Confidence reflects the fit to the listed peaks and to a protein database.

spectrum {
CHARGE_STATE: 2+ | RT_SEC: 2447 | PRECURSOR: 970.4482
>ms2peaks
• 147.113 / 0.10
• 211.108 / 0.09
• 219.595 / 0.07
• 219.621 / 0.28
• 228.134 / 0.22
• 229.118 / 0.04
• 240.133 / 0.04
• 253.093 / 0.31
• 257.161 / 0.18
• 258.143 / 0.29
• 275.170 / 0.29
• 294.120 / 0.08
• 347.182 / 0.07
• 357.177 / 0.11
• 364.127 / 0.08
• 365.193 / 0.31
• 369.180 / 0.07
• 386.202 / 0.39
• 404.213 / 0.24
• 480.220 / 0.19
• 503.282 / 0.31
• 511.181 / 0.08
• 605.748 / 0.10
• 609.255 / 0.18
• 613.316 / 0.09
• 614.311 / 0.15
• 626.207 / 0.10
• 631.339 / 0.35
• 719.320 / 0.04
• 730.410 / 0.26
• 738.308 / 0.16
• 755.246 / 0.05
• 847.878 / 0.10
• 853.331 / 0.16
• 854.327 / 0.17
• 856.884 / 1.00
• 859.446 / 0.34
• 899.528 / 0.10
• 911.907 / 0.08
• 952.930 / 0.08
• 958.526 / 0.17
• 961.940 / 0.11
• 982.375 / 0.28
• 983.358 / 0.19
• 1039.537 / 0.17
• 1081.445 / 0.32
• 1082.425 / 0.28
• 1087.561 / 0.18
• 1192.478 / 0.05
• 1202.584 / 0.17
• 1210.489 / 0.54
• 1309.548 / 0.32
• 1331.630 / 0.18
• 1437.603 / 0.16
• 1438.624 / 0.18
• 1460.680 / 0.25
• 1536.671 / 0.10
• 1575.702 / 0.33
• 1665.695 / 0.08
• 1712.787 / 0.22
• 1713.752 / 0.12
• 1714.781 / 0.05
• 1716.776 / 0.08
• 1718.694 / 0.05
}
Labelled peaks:
mz,ion
147.11,y(1)
275.17,y(2)
404.21,y(3)
503.28,y(4)
631.34,y(5)
730.41,y(6)
859.45,y(7)
958.53,y(8)
1087.56,y(9)
1202.58,y(10)
1331.63,y(11)
1460.68,y(12)
1575.70,y(13)
1712.79,y(14)
856.88,y(14)^2+
228.13,b(2)
365.19,b(3)
480.22,b(4)
609.26,b(5)
738.31,b(6)
853.33,b(7)
982.38,b(8)
1081.45,b(9)
1210.49,b(10)
605.75,b(10)^2+
1309.55,b(11)
1437.60,b(12)
719.32,b(12)^2+
1536.67,b(13)
257.16,y(2)-H2O
258.14,y(2)-NH3
386.20,y(3)-H2O
614.31,y(5)-NH3
847.88,y(14)-H2O^2+
911.91,y(15)-H2O^2+
211.11,b(2)-NH3
347.18,b(3)-H2O
1192.48,b(10)-H2O
961.94,precursor-NH3^2+
229.12,int(EV)
253.09,int(HD)
357.18,int(EVQ)
511.18,int(HDEE)
Interpretation: VQHDEEDEVEVQVEQK - 0.99
Theoretical neutral mass: 1938.8807 Da | Mass error: +0.6 ppm | Share of listed intensity explained: 80% | Bond coverage: 14 of 15 | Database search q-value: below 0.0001 | Source protein: Titin (sls, Q9I7U4) | Location: 7385-7400 | Species: Drosophila melanogaster | Neutral mass: 1938.882 Da

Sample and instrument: Sample origin: Drosophila melanogaster. Dissected flight muscle (30 flies per sample) processed with iST kit (trypsin); peptides separated on 25 cm C18 nanoLC column, 100 min gradient; Q Exactive HF, data-dependent top-10 acquisition, label-free. Sample conditions: material: flight muscle. The protein sample was treated with trypsin for digestion. Spectra from Q Exactive HF, fragmentation method HCD.